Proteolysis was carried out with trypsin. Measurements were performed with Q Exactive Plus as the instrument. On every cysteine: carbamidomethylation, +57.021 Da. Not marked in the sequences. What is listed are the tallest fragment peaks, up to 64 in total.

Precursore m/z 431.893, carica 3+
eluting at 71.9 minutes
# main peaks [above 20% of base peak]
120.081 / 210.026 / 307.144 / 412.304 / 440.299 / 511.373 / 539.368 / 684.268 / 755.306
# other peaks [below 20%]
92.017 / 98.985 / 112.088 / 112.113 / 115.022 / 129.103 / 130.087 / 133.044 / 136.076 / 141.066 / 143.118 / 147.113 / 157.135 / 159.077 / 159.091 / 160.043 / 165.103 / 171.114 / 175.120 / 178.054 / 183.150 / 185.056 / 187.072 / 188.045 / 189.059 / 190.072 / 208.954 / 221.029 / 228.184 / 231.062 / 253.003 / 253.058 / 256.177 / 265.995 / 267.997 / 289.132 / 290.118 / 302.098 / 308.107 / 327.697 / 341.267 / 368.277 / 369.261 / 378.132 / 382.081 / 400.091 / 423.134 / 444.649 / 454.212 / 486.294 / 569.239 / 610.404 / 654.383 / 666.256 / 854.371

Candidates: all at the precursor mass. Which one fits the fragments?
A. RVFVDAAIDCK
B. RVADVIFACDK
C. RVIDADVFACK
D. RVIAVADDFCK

Choose D, RVIAVADDFCK.

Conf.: 99%
Assignments: 112.088 is R-17 immonium, 120.081 is F immonium, 129.103 is y1-18, 130.087 is y1-17, 133.044 is C(cam) immonium, 143.118 is int(AV-28), 147.113 is y1, 159.077 is int(AD-28), 171.114 is int(AV), 187.072 is int(AD), 228.184 is a2, 231.062 is int(DD), 256.177 is b2, 289.132 is y2-18, 290.118 is y2-17, 302.098 is int(ADD), 307.144 is y2, 308.107 is int(FC), 341.267 is a3, 369.261 is b3, 378.132 is int(DDF), 412.304 is a4, 423.134 is int(DFC), 440.299 is b4, 454.212 is y3, 511.373 is a5, 539.368 is b5, 569.239 is y4, 610.404 is b6, 666.256 is y5-18, 684.268 is y5, 755.306 is y6, 854.371 is y7